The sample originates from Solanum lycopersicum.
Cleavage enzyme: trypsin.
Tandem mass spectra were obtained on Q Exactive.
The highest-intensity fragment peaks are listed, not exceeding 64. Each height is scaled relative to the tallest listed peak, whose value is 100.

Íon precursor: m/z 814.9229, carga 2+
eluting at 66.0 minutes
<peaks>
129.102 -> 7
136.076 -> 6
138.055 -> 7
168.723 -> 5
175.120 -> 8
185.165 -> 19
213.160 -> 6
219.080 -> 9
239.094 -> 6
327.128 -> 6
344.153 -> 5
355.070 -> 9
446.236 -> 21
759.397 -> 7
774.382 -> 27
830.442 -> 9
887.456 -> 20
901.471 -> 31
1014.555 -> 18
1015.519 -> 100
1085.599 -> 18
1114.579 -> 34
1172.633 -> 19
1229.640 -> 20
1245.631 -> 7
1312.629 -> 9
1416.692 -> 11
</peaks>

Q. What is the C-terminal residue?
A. R (arginine).

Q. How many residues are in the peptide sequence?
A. The peptide has 16 residues.

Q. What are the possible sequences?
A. VLGNMVGALAEQPSSR (confidence 0.99)

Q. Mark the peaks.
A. {"y(1)": 175.120, "y(4)": 446.236, "y(7)": 774.382, "y(8)": 887.456, "y(10)": 1015.519, "y(11)": 1114.579, "y(12)": 1245.631, "y(14)": 1416.692, "b(2)": 213.160, "a(2)": 185.165}

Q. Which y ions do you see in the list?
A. y1, y4, y7, y8, y10, y11, y12 and y14.

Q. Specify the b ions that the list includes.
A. b2.